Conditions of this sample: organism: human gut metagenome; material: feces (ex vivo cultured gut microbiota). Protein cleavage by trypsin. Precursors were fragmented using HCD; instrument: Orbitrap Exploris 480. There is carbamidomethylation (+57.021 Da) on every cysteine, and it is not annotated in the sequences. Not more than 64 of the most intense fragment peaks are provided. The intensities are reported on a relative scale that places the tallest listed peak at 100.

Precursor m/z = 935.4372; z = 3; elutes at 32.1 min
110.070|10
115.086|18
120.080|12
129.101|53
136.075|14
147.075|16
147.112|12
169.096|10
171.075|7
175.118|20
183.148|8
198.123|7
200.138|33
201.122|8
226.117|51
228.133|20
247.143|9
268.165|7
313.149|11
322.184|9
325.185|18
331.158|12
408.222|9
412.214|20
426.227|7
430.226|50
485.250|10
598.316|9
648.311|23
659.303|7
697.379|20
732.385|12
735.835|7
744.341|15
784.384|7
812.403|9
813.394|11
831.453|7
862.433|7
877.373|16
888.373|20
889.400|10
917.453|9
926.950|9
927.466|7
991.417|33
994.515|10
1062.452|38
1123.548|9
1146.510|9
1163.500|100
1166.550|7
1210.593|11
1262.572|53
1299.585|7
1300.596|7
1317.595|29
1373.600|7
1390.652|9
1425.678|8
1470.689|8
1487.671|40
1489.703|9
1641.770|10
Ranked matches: {"DSKVPAVGTSCTNPQVTANNDYYFR": "confident, 99%"}
Formula: C120H182N34O42S; Calculated monoisotopic mass: 2803.2872 Da; Precursor mass error: +0.9 ppm; Matched intensity: 69%; Cleavages seen: 14 of 24; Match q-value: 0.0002; Order not shown by the fragments: D1-K3, P5-A6, G8-N13, P14-Q15, N20-D21
Assignments:
110.070|10 "?"
115.086|18 "?"
120.080|12 "Imm-F"
129.101|53 "?"
136.075|14 "Imm-Y"
147.075|16 "?"
147.112|12 "?"
169.096|10 "internal PA"
171.075|7 "?"
175.118|20 "y1"
183.148|8 "?"
198.123|7 "internal PQ-28"
200.138|33 "internal QV-28"
201.122|8 "internal VT"
226.117|51 "internal PQ"
228.133|20 "internal QV"
247.143|9 "?"
268.165|7 "internal VPA"
313.149|11 "b3-18"
322.184|9 "y2"
325.185|18 "internal PQV"
331.158|12 "b3"
408.222|9 "?"
412.214|20 "b4-18"
426.227|7 "internal PQVT"
430.226|50 "b4"
485.250|10 "y3"
598.316|9 "b6"
648.311|23 "y4"
659.303|7 "b13^2"
697.379|20 "b7"
732.385|12 "?"
735.835|7 "y12-17^2"
744.341|15 "y12^2"
784.384|7 "?"
812.403|9 "?"
813.394|11 "?"
831.453|7 "?"
862.433|7 "?"
877.373|16 "y6"
888.373|20 "?"
889.400|10 "?"
917.453|9 "?"
926.950|9 "?"
927.466|7 "?"
991.417|33 "y7"
994.515|10 "?"
1062.452|38 "y8"
1123.548|9 "?"
1146.510|9 "?"
1163.500|100 "y9"
1166.550|7 "?"
1210.593|11 "?"
1262.572|53 "y10"
1299.585|7 "b13-18"
1300.596|7 "b13-18 M+1"
1317.595|29 "b13"
1373.600|7 "y11-17"
1390.652|9 "?"
1425.678|8 "?"
1470.689|8 "?"
1487.671|40 "y12"
1489.703|9 "?"
1641.770|10 "b16"